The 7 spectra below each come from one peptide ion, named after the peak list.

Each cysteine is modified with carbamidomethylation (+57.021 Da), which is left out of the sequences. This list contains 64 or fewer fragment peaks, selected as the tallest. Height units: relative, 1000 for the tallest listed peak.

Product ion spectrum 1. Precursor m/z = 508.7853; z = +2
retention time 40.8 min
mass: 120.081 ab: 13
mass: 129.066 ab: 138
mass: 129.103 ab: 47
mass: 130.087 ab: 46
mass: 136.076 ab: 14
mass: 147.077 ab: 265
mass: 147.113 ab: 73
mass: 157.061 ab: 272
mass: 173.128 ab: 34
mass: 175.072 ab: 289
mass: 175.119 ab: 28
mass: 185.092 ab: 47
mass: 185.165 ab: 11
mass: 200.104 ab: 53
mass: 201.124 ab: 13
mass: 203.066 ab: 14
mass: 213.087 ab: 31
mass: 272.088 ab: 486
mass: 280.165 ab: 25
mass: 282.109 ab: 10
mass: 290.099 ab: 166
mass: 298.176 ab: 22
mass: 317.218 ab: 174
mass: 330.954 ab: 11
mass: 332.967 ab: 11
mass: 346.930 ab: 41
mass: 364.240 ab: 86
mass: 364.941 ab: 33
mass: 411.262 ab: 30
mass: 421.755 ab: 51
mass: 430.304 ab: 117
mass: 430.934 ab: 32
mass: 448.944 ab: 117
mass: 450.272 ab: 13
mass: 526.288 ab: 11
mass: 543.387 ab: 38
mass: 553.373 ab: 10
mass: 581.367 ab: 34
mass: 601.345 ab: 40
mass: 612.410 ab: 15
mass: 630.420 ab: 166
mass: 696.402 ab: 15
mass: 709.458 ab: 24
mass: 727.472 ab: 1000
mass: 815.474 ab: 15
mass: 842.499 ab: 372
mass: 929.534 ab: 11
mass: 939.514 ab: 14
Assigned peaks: {"129.103": "y1-H2O", "130.087": "y1-NH3", "147.077": "a2", "147.113": "y1", "157.061": "b2-H2O", "173.128": "int(SL-CO)", "175.072": "b2", "185.092": "int(PS)", "201.124": "int(SL)", "203.066": "int(SD)", "213.087": "int(DP)", "272.088": "b3-H2O", "280.165": "int(PSL-H2O)", "290.099": "b3", "298.176": "int(PSL)", "317.218": "y3", "364.240": "y7 2+", "411.262": "int(PSLI)", "421.755": "y8 2+", "430.304": "y4", "543.387": "y5", "581.367": "int(PSLIGL)", "612.410": "y6-H2O", "630.420": "y6", "709.458": "y7-H2O", "727.472": "y7", "842.499": "y8", "929.534": "y9"}
ID: SSDPSLIGLK
Reliability: 99%
Precursor error: +1.1 ppm; From protein: Probable ATP-dependent RNA helicase DDX20 (DDX20, Q9UHI6); Residues: 268-277; Observed mass: 1015.556 Da

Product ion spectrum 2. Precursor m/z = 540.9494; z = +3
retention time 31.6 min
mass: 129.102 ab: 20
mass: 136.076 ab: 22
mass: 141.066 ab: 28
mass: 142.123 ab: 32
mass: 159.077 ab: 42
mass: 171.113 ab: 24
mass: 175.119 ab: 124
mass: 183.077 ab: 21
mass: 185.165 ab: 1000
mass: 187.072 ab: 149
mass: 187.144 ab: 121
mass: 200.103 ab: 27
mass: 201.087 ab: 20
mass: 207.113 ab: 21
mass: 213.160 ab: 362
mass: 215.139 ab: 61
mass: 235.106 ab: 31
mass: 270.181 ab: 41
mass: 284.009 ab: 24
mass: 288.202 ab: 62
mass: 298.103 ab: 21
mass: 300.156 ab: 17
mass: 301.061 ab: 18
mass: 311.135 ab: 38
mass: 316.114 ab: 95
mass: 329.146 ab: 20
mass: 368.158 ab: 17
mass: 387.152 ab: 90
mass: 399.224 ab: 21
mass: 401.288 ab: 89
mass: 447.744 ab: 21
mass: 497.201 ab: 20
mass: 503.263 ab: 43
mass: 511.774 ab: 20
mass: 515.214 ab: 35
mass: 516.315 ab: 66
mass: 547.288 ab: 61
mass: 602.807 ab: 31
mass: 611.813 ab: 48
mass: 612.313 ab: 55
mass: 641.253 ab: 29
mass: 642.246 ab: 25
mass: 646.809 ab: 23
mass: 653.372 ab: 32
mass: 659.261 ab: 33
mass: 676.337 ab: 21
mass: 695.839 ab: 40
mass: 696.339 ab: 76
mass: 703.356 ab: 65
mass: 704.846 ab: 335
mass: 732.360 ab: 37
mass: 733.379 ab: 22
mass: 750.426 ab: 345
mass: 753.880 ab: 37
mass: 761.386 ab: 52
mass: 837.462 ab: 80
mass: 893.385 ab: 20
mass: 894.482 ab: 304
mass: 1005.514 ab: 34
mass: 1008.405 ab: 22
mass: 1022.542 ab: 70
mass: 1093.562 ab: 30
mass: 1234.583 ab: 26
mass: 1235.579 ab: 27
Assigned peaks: {"159.077": "int(GE-CO)", "171.113": "int(LG)", "175.119": "y1", "183.077": "int(EA-H2O)", "185.165": "a2", "187.072": "int(GE)", "200.103": "int(AQ)", "201.087": "int(EA)", "213.160": "b2", "270.181": "b3", "288.202": "y2", "298.103": "int(GEE-H2O)", "300.156": "int(LGE)", "311.135": "int(EAQ-H2O)", "316.114": "int(GEE)", "329.146": "int(EAQ)", "387.152": "int(GEEA)", "399.224": "b4", "401.288": "y3", "447.744": "y8 2+", "503.263": "y9-NH3 2+", "511.774": "y9 2+", "516.315": "y4", "547.288": "y10 2+", "602.807": "y11-H2O 2+", "611.813": "y11 2+", "612.313": "y11 2+ isotope", "653.372": "y5", "676.337": "y12 2+", "695.839": "y13-H2O 2+", "696.339": "y13-NH3 2+", "704.846": "y13 2+", "750.426": "y6", "761.386": "y14 2+", "837.462": "y7", "894.482": "y8", "1005.514": "y9-NH3", "1022.542": "y9"}
ID: VLGEEAQGSPHDIIR
Reliability: 99%
Precursor error: -0.2 ppm; From protein: Methyltransferase-like protein 22 (METTL22, Q9BUU2); Residues: 156-170; Observed mass: 1619.826 Da

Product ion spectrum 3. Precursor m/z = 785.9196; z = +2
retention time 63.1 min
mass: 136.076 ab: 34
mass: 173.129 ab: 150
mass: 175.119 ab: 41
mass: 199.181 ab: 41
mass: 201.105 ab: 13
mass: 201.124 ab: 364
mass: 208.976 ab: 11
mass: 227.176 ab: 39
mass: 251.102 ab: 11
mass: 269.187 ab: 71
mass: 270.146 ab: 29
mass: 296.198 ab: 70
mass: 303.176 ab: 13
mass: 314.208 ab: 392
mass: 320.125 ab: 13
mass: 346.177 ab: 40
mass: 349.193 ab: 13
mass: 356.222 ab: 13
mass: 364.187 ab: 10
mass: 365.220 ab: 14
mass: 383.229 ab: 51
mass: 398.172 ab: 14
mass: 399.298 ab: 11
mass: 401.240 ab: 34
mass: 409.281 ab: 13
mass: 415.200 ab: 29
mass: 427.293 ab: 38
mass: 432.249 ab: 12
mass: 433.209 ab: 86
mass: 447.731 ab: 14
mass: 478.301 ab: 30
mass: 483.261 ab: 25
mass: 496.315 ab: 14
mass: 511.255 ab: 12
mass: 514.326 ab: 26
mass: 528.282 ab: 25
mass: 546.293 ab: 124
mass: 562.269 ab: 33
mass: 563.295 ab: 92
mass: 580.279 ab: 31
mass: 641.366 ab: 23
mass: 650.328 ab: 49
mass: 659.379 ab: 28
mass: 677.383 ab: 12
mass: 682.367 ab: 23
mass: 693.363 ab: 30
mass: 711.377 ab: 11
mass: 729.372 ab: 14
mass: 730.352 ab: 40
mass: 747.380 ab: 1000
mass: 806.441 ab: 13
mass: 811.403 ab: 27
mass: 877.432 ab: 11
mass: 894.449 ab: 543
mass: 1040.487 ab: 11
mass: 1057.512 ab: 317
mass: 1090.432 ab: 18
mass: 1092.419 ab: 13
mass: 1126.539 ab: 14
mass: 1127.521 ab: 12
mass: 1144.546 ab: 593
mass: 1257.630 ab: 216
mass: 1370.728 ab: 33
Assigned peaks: {"136.076": "imm. Y", "173.129": "a2", "175.119": "y1", "199.181": "int(LL-CO)", "201.124": "b2", "227.176": "int(LL)", "251.102": "int(SY)", "296.198": "b3-H2O", "303.176": "y2", "314.208": "b3", "346.177": "int(LSY-H2O)", "364.187": "int(LSY)", "398.172": "int(SYF)", "399.298": "a4", "409.281": "b4-H2O", "427.293": "b4", "447.731": "y7 2+", "496.315": "b5-H2O", "511.255": "int(LSYF)", "514.326": "b5", "563.295": "y4", "650.328": "y5", "659.379": "b6-H2O", "677.383": "b6", "729.372": "y6-H2O", "730.352": "y6-NH3", "747.380": "y6", "806.441": "b7-H2O", "894.449": "y7", "1040.487": "y8-NH3", "1057.512": "y8", "1126.539": "y9-H2O", "1127.521": "y9-NH3", "1144.546": "y9", "1257.630": "y10"}
ID: SLLLSYFPSPYQR
Reliability: 99%
Precursor error: +3.5 ppm; From protein: S-adenosylmethionine sensor upstream of mTORC1 (SAMTOR, Q1RMZ1); Residues: 244-256; Observed mass: 1569.825 Da

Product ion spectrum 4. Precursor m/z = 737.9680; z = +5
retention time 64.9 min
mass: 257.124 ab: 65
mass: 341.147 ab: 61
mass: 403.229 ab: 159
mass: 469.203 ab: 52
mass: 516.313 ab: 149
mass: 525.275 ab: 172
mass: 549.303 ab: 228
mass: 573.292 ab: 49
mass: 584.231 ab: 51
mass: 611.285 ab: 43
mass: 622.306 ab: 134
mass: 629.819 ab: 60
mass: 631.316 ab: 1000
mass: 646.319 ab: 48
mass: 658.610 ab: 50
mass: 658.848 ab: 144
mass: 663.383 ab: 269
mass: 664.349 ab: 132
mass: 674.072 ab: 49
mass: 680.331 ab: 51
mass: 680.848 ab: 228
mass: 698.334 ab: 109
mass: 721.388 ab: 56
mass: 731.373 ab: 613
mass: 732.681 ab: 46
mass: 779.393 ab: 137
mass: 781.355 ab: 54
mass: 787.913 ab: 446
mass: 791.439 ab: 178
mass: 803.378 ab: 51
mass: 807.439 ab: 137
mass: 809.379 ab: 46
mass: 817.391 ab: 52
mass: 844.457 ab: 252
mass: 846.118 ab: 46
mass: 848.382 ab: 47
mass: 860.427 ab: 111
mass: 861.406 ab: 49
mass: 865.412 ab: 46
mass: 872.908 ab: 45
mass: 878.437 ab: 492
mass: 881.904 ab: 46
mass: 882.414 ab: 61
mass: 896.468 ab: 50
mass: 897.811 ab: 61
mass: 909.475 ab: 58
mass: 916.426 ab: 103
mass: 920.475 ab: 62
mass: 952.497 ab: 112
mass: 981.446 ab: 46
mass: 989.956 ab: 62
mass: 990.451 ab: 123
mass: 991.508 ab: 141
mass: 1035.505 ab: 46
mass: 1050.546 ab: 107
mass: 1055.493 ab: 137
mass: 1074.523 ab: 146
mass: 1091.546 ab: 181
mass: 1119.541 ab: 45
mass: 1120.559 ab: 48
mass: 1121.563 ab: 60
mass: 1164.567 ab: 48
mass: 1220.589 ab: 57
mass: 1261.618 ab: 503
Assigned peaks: {"341.147": "int(PEN)", "469.203": "int(PENQ)", "525.275": "y9 2+", "549.303": "y5", "584.231": "int(PENQD)", "622.306": "y11-H2O 2+", "631.316": "y11 2+", "680.848": "y12 2+", "731.373": "y13 2+", "787.913": "y14 2+", "844.457": "y15 2+", "952.497": "y17 2+", "1074.523": "y19 2+", "1164.567": "y10", "1261.618": "y11"}
ID: [+42.0106]-EFRNQKPKPENQDESELLTVPDGWKEPAFSK
Reliability: 90%
Precursor error: -0.6 ppm; From protein: KRR1 small subunit processome component homolog (KRR1, Q13601); Residues: 17-47; Observed mass: 3684.804 Da

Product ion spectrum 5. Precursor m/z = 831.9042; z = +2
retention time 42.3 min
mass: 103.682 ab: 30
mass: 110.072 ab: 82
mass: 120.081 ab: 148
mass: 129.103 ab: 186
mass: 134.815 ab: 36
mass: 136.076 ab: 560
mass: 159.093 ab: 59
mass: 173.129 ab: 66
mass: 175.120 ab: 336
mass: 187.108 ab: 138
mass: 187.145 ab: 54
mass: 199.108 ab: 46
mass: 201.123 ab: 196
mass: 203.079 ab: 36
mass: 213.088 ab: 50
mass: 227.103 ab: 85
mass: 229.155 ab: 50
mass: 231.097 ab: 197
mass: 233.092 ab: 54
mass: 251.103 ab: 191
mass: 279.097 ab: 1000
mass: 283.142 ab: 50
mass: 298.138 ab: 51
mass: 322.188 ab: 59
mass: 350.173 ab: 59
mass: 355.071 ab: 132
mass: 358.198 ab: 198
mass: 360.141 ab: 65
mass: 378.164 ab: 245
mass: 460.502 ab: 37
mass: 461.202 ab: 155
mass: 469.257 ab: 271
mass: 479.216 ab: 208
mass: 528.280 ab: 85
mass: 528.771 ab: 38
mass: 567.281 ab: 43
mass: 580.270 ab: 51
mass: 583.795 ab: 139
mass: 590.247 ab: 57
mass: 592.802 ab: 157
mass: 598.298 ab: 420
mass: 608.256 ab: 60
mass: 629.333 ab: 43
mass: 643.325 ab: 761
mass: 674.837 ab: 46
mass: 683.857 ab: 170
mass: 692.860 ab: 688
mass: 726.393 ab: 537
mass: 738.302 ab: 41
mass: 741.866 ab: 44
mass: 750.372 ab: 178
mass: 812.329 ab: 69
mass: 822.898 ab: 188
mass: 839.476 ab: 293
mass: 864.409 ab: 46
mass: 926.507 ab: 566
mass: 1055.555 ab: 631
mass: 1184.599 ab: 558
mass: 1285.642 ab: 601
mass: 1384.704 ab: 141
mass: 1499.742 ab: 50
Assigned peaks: {"120.081": "imm. F", "136.076": "imm. Y", "173.129": "int(VT-CO)", "175.120": "y1", "201.123": "int(VT)", "213.088": "int(TE-H2O)", "231.097": "int(TE)", "251.103": "a2", "279.097": "b2", "322.188": "y2", "350.173": "a3", "360.141": "int(TEE)", "378.164": "b3", "461.202": "b4-H2O", "469.257": "y3", "479.216": "b4", "528.280": "y8 2+", "583.795": "y9-H2O 2+", "590.247": "b5-H2O", "592.802": "y9 2+", "598.298": "y4", "608.256": "b5", "643.325": "y10 2+", "683.857": "y11-H2O 2+", "692.860": "y11 2+", "726.393": "y5", "741.866": "y12-NH3 2+", "750.372": "y12 2+", "822.898": "prec-H2O 2+", "839.476": "y6", "926.507": "y7", "1055.555": "y8", "1184.599": "y9", "1285.642": "y10", "1384.704": "y11", "1499.742": "y12"}
ID: YDVTEESIKEFFR
Reliability: 99%
Precursor error: +0.1 ppm; From protein: Eukaryotic translation initiation factor 4B (EIF4B, P23588); Residues: 105-117; Observed mass: 1661.794 Da

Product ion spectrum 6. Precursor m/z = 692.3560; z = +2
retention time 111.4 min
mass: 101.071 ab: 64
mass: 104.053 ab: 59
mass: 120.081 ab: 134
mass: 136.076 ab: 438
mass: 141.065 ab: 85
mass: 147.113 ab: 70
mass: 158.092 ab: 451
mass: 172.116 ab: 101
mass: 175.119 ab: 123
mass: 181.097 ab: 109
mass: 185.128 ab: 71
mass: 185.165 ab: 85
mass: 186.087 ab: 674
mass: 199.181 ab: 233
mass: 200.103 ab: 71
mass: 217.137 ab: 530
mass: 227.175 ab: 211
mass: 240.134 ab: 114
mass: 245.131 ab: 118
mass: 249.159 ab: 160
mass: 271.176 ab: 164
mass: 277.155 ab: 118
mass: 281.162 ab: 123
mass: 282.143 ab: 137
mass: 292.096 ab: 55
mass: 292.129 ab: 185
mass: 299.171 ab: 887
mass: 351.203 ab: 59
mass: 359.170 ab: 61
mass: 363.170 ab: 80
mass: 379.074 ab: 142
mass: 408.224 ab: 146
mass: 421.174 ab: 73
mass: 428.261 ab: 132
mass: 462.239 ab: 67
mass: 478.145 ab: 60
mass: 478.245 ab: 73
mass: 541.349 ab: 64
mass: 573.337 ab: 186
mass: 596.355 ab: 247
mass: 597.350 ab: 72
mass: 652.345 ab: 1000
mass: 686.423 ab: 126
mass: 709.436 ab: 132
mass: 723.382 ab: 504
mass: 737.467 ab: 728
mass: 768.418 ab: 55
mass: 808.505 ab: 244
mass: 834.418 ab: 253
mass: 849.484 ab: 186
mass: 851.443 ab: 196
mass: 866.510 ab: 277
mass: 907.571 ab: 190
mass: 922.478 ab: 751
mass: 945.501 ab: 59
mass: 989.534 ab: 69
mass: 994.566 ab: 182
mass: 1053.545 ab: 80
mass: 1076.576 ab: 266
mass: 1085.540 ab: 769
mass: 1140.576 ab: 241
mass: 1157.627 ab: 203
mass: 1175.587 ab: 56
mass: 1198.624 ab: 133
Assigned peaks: {"101.071": "imm. Q", "120.081": "imm. F", "136.076": "imm. Y", "147.113": "y1", "158.092": "a2", "185.128": "int(AL)", "186.087": "b2", "200.103": "int(AQ)", "271.176": "a3", "277.155": "y2-NH3", "281.162": "b3-H2O", "282.143": "b3-NH3", "299.171": "b3", "351.203": "y3", "359.170": "int(PFGG)", "408.224": "y4", "462.239": "b4", "652.345": "y6", "723.382": "y7", "834.418": "y8-NH3", "851.443": "y8", "922.478": "y9", "1085.540": "y10", "1198.624": "y11"}
ID: NALYAQAPFGGFK
Reliability: 99%
Precursor error: -0.6 ppm; From protein: Retinaldehyde dehydrogenase 3 (ALDH1A3, P47895); Residues: 469-481; Observed mass: 1382.697 Da

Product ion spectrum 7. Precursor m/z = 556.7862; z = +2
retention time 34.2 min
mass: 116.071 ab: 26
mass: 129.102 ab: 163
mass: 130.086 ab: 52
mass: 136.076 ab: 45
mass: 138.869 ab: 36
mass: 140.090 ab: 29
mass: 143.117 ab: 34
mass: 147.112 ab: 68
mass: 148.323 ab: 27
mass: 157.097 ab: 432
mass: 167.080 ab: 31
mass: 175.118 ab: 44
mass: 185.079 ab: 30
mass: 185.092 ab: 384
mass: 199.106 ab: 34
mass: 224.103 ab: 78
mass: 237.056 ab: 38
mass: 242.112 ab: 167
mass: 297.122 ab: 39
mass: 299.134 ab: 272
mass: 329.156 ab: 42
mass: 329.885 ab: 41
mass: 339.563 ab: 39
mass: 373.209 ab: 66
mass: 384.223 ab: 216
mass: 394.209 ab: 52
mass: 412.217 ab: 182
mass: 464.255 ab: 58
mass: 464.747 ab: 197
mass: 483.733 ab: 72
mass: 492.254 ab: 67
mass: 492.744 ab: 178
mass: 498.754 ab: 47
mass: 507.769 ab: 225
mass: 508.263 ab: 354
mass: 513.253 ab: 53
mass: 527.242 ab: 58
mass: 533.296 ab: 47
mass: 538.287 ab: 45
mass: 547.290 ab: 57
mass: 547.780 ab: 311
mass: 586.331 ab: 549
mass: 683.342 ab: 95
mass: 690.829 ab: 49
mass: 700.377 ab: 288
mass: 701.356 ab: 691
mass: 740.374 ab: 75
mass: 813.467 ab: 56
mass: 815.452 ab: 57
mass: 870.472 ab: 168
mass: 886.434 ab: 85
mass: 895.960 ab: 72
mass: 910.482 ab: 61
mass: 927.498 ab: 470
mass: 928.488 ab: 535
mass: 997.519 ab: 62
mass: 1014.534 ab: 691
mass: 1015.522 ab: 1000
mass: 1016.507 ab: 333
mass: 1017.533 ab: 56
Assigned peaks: {"129.102": "y1-H2O", "130.086": "y1-NH3", "147.112": "y1", "157.097": "a2", "167.080": "b2-H2O", "185.092": "b2", "224.103": "b3-H2O", "242.112": "b3", "299.134": "b4", "329.156": "int(N[+0.9840]GR)", "373.209": "y3", "384.223": "a5", "394.209": "b5-H2O", "412.217": "b5", "464.747": "y9 2+", "483.733": "b10 2+", "508.263": "y10 2+", "527.242": "b6", "547.780": "prec-H2O 2+", "586.331": "y5", "683.342": "y6-H2O", "701.356": "y6", "740.374": "b8", "910.482": "y9-H2O", "928.488": "y9", "997.519": "y10-H2O", "1015.522": "y10"}
ID: PSGGLN[+0.9840]GRPEK
Reliability: 99%
Precursor error: -3.9 ppm; From protein: Geranylgeranyl transferase type-2 subunit beta (RABGGTB, P53611); Residues: 225-235; Observed mass: 1111.558 Da

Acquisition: Derived from Homo sapiens. Fragmented using HCD.